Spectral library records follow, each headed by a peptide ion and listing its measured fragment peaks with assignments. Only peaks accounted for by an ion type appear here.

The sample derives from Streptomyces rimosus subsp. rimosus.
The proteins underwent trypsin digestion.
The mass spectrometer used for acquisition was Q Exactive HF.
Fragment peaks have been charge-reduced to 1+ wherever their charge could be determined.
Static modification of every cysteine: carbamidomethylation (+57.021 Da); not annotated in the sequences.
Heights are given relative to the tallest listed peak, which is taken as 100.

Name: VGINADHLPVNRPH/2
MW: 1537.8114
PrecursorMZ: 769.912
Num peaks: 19
110.0717 21 immonium H
129.1026 8 a2
253.1286 7 y2
299.1724 12 internal INA
467.2751 4 internal PVNR
523.2665 4 y4
570.2855 5 b6
679.3523 8 a7
707.3453 19 b7
719.3947 100 y6
760.9103 6 p-H2O(2+)
792.4348 11 a8
820.4313 21 b8
832.4780 23 y7
969.5385 22 y8
1084.5601 11 y9
1155.6023 5 y10
1269.6479 13 y11
1382.7238 7 y12
Confidence in the match: very strong

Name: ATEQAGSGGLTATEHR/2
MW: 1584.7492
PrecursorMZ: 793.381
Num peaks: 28
129.0654 3 internal AG
145.0963 3 a2
155.0805 8 b2-H2O
173.0911 7 b2
175.1195 32 y1
200.1021 7 internal QA
240.0969 13 internal EQ-H2O
258.1075 10 internal EQ
284.1236 16 b3-H2O
302.1345 3 b3
312.1799 18 y2
359.1571 5 internal TEQ
412.1802 5 b4-H2O
430.1928 9 b4
441.2210 5 y3
501.2352 3 b5
542.2653 13 y4
613.3063 8 y5
627.2817 3 b7-H2O
714.3555 21 y6
884.4608 10 y8
941.4813 37 y9
1028.5220 19 y10
1085.5353 100 y11
1156.5735 56 y12
1266.6107 24 y13-H2O
1267.5986 5 y13-NH3
1284.6339 6 y13
Confidence in the match: very strong

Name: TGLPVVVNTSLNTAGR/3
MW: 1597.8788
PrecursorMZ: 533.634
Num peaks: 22
158.0921 12 y1-NH3
159.0757 37 b2
175.1194 58 y1
232.1414 13 y2
272.1610 18 b3
296.1973 56 internal PVV
303.1774 18 y3
395.2662 13 internal PVVV
404.2271 28 y4
501.2434 15 y5-NH3
518.2695 100 y5
567.3540 12 b6
631.3531 56 y6
718.3876 48 y7
819.4345 23 y8
915.4672 13 y9-H2O
916.4603 18 y9-NH3
933.4785 44 y9
1015.5280 16 y10-NH3
1032.5471 21 y10
1113.5983 17 y11-H2O
1131.6173 19 y11
Confidence in the match: very strong

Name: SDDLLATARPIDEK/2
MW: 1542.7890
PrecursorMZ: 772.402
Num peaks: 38
129.1028 11 y1-H2O
130.0868 7 y1-NH3
147.1133 13 y1
175.0718 4 a2
201.1238 8 internal DL-CO
203.0668 12 b2
229.1189 5 internal DL
258.1458 21 y2-H2O
276.1564 21 y2
300.0830 3 b3-H2O
318.0942 100 b3
342.2048 4 internal DLL
344.1467 3 internal DDL
391.1837 7 y3
400.2311 2 internal ATAR
403.1837 21 a4
413.1685 4 b4-H2O
431.1789 33 b4
516.2681 6 a5
526.2502 3 b5-H2O
544.2657 8 b5
583.3099 3 y5-H2O
601.3221 11 y5
757.4221 8 y6
828.4609 17 y7
911.4907 5 y8-H2O
929.5080 42 y8
943.4858 10 b9
982.5295 12 y9-H2O
1000.5449 95 y9
1095.6263 3 y10-H2O
1113.6302 53 y10
1125.6300 4 a11
1153.6320 4 b11
1226.7203 10 y11
1268.6519 36 b12
1341.7385 2 y12
1397.6947 6 b13
Confidence in the match: very strong